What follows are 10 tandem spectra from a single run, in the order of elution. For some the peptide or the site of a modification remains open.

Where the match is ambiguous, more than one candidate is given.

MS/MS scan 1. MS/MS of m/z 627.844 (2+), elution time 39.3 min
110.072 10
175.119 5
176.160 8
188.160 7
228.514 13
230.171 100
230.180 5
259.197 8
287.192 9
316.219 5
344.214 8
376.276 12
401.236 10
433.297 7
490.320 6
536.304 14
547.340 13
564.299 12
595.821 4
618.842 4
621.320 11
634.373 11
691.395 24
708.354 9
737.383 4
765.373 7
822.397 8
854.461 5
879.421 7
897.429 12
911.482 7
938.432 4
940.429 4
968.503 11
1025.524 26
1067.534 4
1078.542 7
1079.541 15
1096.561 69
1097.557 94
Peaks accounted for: tag ion 230.171, y6 691.395, a4 536.304, y4 547.340, b4 564.299, y1 376.276, b5 621.320, y5 634.373, y9 968.503, b3 401.236, b6 708.354, b1 287.192, b8 822.397, b2 344.214, a1 259.197, b7 765.373, y2 433.297, b9 879.421, y8 911.482, y3 490.320, y7 854.461, a2 316.219, p-H2O 2+ 618.842, a7 737.383
Shortlist:
1. [TMT6plex]-GGGYGSGGGK[TMT6plex]	very strong
Protein: Keratin, type II cytoskeletal 2 epidermal (KRT2, P35908) | Residues: 586-595 | Measured neutral mass: 1253.673 Da

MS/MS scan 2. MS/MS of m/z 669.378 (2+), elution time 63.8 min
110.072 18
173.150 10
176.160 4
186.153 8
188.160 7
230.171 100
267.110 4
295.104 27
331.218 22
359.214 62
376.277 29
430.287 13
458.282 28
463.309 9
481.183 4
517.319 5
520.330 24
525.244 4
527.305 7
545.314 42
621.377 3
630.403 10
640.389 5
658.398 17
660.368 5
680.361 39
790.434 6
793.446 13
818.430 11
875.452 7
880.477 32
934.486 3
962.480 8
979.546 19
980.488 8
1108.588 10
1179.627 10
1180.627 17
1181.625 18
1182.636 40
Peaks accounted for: tag ion 230.171, b1 359.214, b3 545.314, y4 680.361, y6 880.477, y1 376.277, b2 458.282, y3 520.330, a1 331.218, y7 979.546, b4 658.398, y5 793.446, a2 430.287, b5 818.430, a4 630.403, y2 463.309, b7 962.480, b6 875.452, b3-H2O 527.305, a5 790.434, a3 517.319, b4-H2O 640.389, a7 934.486
Shortlist:
1. [TMT6plex]-EVSIC[Carbamidomethyl]GSK[TMT6plex]	very strong
Measured neutral mass: 1336.741 Da

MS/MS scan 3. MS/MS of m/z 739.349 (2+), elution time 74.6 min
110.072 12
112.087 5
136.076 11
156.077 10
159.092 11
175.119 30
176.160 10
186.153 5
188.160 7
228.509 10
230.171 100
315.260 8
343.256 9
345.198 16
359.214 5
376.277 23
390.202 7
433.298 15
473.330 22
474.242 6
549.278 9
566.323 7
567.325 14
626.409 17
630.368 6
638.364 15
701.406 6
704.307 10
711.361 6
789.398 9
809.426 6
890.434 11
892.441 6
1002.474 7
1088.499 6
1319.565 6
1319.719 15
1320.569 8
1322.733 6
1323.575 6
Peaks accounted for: tag ion 230.171, y1 175.119, W immonium 159.092, b4 704.307, b1 390.202, b7 1002.474, y9 1088.499, R-NH3 immonium 112.087
Shortlist:
1. [TMT6plex]-C[Carbamidomethyl]GPC[Carbamidomethyl]IGQWDR	moderate
Measured neutral mass: 1476.683 Da

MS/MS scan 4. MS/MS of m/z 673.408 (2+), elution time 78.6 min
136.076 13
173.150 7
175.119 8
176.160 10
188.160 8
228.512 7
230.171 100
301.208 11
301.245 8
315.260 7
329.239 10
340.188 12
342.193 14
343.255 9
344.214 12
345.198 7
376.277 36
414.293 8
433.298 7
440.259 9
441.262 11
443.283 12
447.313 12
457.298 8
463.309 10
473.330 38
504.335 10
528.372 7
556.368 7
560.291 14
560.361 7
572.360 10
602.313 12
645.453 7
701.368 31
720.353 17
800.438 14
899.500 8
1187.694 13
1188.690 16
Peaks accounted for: tag ion 230.171, y1 376.277, b5 701.368, b6 800.438, b2 344.214, y2 447.313, b7 899.500, b3 457.298, y4 645.453, y3-H2O 528.372
Shortlist:
1. [TMT6plex]-GGIEDVVAK[TMT6plex]	very strong
Protein: ATP synthase subunit beta, mitochondrial (ATP2, P00830) | Residues: 494-502 | Measured neutral mass: 1344.801 Da

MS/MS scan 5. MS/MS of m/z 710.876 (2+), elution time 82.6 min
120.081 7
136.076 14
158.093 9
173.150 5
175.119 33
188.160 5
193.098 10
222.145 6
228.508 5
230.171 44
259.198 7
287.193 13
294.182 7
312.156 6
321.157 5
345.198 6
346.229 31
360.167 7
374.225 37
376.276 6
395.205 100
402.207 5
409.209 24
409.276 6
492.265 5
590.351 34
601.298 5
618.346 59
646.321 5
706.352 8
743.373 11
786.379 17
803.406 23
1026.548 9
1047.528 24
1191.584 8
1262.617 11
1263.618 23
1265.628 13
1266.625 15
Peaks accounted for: y3 395.205, b4 618.346, tag ion 230.171, b2 374.225, a4 590.351, y1 175.119, a2 346.229, internal PPVD 409.209, y9 1047.528, y7 803.406, y7-NH3 786.379, Y immonium 136.076, b1 287.193, b8 1026.548, y1-NH3 158.093, y6 706.352, F immonium 120.081, internal PPV 294.182, a1 259.198, internal PVD 312.156, y7 2+ 402.207, y2-NH3 321.157
Shortlist:
1. [TMT6plex]-GSPFPPVDGYR	very strong
Protein: NAD-dependent malic enzyme, mitochondrial (MAE1, P36013) | Residues: 524-534 | Measured neutral mass: 1419.737 Da

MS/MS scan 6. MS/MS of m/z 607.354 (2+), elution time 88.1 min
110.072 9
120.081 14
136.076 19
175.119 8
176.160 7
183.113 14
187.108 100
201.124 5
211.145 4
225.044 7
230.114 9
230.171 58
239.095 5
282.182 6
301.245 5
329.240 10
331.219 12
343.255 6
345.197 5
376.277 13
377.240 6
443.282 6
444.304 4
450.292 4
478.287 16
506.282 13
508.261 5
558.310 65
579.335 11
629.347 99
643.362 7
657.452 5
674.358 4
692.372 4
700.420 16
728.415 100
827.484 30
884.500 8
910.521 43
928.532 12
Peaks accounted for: y2 187.108, b5 728.415, b4 629.347, b3 558.310, tag ion 230.171, b7-H2O 910.521, b6 827.484, a5 700.420, internal VT-H2O 183.113, b7 928.532, b1 329.240, b2 443.282, a1 301.245, internal VT 201.124
Shortlist:
1. [TMT6plex]-VNDAVVTVPA	very strong
Measured neutral mass: 1212.693 Da

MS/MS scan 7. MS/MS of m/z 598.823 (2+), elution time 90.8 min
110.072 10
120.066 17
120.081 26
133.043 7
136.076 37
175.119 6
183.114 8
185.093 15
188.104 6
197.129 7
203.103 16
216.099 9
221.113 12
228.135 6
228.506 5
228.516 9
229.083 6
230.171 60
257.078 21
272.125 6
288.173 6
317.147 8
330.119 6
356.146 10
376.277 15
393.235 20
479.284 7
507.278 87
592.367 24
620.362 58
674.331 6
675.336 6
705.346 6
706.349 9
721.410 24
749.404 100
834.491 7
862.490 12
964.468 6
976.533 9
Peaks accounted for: b4 749.404, b2 507.278, tag ion 230.171, b3 620.362, Y immonium 136.076, a3 592.367, a4 721.410, b1 393.235, y1 120.066, y2-H2O 203.103, y2 221.113, b5 862.490, b6 976.533, internal NT 216.099, y3-H2O 317.147, a2 479.284, a5 834.491, internal NL 228.135, internal NT-CO 188.104
Shortlist:
1. [TMT6plex]-YNLELNTT	very strong
Protein: Pre-mRNA-splicing factor ATP-dependent RNA helicase PRP43 (PRP43, P53131) | Residues: 630-637 | Measured neutral mass: 1195.631 Da

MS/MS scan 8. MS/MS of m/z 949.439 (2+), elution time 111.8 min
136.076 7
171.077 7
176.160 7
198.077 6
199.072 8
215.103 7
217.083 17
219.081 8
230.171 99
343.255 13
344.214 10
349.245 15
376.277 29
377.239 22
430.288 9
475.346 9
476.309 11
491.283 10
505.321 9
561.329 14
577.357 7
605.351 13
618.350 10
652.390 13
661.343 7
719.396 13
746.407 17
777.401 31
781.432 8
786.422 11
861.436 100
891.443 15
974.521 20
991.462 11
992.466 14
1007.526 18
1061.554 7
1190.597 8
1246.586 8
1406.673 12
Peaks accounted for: b6 861.436, tag ion 230.171, b7 974.521, b5 746.407, b3 561.329, b1 343.255, b11 1406.673, b4 618.350, b2 430.288, b9 1190.597, y2-NH3 215.103, b8 1061.554
Shortlist:
1. [TMT6plex]-ISMGQDISETDMENV	very strong
Protein: Nucleolar protein 56 (NOP56, Q12460) | Residues: 257-271 | Measured neutral mass: 1896.863 Da

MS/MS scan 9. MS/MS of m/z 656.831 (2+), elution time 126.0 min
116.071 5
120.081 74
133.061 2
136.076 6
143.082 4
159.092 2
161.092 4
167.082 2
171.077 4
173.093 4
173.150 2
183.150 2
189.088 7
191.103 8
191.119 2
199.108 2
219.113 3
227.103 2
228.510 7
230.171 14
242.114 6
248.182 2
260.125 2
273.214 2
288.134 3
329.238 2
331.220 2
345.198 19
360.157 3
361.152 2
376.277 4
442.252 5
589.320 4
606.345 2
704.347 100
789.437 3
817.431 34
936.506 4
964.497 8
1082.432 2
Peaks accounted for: b4 704.347, F immonium 120.081, b5 817.431, b1 345.198, tag ion 230.171, b6 964.497, y2 191.103, internal ST 189.088, b2 442.252, y2-H2O 173.093, a6 936.506, internal ST-H2O 171.077, internal ST-CO 161.092, b3 589.320, a5 789.437, internal FA 219.113, internal PFD 360.157, internal FA-CO 191.119, y3-H2O 260.125
Shortlist:
1. [TMT6plex]-DPFDIFASTA	very strong
Protein: Eukaryotic translation initiation factor 3 subunit A (RPG1, P38249) | Residues: 494-503 | Measured neutral mass: 1311.647 Da

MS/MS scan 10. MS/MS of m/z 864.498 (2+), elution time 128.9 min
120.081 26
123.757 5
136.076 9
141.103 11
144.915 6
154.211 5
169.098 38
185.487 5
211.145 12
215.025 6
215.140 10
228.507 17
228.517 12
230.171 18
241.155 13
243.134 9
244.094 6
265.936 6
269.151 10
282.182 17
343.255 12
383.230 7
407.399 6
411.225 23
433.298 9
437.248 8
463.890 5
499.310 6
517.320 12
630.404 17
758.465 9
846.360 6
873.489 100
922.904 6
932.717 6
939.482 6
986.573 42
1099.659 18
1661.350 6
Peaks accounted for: b6 873.489, b7 986.573, internal PALE 411.225, b8 1099.659, tag ion 230.171, b4 630.404, internal LPA 282.182, b3 517.320, b1 343.255, b5 758.465, b3-H2O 499.310
Shortlist:
1. [TMT6plex]-ISSIQDILPALEIS	very strong
Protein: Heat shock protein 60, mitochondrial (HSP60, P19882) | Residues: 248-261 | Measured neutral mass: 1726.981 Da

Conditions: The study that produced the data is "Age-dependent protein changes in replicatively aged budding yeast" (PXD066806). The sample is from Saccharomyces cerevisiae. The sample: strain: BY4743 (diploid); material: isolated nuclei. The protease here was trypsin. The experiment used Q Exactive as its mass spectrometer.